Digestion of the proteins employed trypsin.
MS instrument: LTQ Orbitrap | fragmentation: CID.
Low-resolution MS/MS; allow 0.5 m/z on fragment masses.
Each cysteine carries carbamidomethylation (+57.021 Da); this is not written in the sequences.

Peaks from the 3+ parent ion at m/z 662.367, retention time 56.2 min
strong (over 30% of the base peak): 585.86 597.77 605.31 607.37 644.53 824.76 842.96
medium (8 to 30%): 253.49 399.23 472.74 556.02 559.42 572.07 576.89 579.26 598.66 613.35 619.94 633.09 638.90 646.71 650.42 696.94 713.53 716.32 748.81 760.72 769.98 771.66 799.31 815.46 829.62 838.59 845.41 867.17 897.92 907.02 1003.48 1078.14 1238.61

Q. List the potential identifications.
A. ATKSQIADLLERVIHGSF 99%

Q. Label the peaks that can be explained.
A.
842.96 y15^2
607.37 b17^3
605.31 y16^3
585.86 y10^2 or b11^2
799.31 y14^2
576.89 b11-H2O^2 or y10-H2O^2
838.59 b15^2
713.53 b13^2
472.74 y8^2
907.02 y16^2
559.42 b15^3
867.17 b16^2
815.46 y7 or b8
638.90 y17^3
829.62 b15-H2O^2
769.98 b14^2